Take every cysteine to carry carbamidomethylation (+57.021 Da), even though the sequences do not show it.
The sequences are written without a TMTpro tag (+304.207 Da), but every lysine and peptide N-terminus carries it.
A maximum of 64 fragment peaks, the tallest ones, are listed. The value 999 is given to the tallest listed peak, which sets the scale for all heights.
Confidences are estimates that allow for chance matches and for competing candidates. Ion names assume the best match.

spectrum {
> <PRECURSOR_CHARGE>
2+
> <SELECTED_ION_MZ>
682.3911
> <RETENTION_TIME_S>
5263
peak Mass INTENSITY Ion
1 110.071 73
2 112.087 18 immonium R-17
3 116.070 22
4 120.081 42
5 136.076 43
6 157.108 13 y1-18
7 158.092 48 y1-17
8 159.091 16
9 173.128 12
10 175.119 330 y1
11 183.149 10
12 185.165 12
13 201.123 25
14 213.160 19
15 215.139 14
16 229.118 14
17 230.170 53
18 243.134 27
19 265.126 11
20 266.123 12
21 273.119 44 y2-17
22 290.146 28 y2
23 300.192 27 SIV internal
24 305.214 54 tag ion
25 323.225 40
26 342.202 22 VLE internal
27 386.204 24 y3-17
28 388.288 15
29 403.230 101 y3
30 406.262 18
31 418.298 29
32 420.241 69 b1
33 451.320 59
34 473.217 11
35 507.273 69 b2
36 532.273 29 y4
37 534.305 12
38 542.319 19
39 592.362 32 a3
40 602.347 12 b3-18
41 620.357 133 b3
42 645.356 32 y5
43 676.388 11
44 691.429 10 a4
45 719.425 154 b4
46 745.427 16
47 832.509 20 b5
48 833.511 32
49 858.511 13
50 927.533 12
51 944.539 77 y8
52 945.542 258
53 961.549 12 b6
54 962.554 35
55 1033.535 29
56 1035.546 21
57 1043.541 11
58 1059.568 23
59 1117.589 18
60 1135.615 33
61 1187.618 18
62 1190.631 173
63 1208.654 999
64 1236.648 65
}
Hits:
1. DSIVLELDR, probability 99%
Formula: C53[13C]7H103N13[15N]2O20
Mass error: -0.2 ppm
Explained intensity: 36%
Source protein: Coatomer subunit epsilon (Cope, O89079)
Protein positions: 98-106
Taxon: Mus musculus
Precursor neutral mass: 1362.768 Da
Order taken from the database: none

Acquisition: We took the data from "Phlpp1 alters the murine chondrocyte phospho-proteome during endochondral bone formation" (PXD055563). Sampled organism(s): Mus musculus. Experimental condition: material: chondrocytes; extract: total protein (unenriched); fraction: 07. The sample was digested using trypsin. Data were collected on Orbitrap Fusion Lumos.